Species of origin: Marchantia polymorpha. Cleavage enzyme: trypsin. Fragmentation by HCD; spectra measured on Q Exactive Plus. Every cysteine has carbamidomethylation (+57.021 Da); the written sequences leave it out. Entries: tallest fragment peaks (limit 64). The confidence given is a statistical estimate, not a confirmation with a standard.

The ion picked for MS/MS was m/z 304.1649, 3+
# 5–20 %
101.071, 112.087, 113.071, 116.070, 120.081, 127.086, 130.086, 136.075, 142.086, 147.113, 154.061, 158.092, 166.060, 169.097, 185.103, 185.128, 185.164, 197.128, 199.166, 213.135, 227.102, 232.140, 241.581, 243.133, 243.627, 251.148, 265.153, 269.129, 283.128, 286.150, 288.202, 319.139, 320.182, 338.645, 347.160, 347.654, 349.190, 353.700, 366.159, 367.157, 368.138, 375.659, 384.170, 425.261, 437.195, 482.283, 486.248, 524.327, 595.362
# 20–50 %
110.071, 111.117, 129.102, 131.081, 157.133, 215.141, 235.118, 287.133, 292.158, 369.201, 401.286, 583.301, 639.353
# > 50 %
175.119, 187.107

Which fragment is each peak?
187.107 a2+; 292.158 y5++; 110.071 immonium H; 583.301 y5+; 129.102 y1-H2O+; 486.248 y4+; 147.113 y1+; 349.190 y3+; 130.086 y1-NH3+; 243.627 y4++; 366.159 int. PHM; 437.195 int. PHMA

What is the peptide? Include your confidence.
DVIPHMAK
Reliability: 0.95

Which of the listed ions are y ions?
y1, y3, y4 and y5.